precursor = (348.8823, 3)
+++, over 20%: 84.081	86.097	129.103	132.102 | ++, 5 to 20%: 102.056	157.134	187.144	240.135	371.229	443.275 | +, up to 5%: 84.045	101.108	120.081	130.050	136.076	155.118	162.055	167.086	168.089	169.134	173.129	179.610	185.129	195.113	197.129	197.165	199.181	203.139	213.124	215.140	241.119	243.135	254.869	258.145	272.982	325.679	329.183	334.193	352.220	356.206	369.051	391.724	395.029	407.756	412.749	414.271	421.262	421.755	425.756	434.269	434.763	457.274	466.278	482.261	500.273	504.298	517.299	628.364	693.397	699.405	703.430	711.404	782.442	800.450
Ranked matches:
1. KELEKTLAL (very high)
Modified residues: none
Chemical formula: C47H85N11O15
Theoretical neutral mass: 1043.6227 Da
Precursor error: +2.3 ppm
Share of listed intensity explained: 63%
Bonds covered: 6 of 8
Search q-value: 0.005
Stretches of unproven order: K1-E2, T6-L7
Peak assignments:
* 132.102 = y1
* 203.139 = y2
* 258.145 = b2
* 371.229 = b3
* 500.273 = b4
* 628.364 = b5
* 421.755 = b7²⁺
* 457.274 = b8²⁺
* 185.129 = y2-H2O
* 240.135 = b2-H2O
* 241.119 = b2-NH3
* 482.261 = b4-H2O
* 711.404 = b6-H2O
* 356.206 = b6-H2O²⁺
* 412.749 = b7-H2O²⁺
* 101.108 = a1
* 187.144 = TL-CO internal
* 197.129 = TL-H2O internal
* 215.140 = TL internal
* 243.135 = EL internal
* 414.271 = KTLA internal
* 84.045 = Imm-E-H2O
* 84.081 = Imm-K-NH3
* 86.097 = Imm-L/I
* 102.056 = Imm-E

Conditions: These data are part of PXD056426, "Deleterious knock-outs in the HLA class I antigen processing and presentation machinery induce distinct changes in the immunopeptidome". Organism: Homo sapiens. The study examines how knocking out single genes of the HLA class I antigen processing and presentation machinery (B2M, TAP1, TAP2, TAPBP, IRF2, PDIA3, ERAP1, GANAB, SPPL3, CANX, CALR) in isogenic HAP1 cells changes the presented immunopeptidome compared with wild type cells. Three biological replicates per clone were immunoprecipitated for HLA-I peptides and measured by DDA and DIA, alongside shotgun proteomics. Conditions of this sample: strain: HAP1; material: cultured cells; extract: HLA class I immunopeptides (W6/32 immunoprecipitation). No protease step here; the peptides were measured undigested. Data were collected with HCD fragmentation on Q Exactive HF.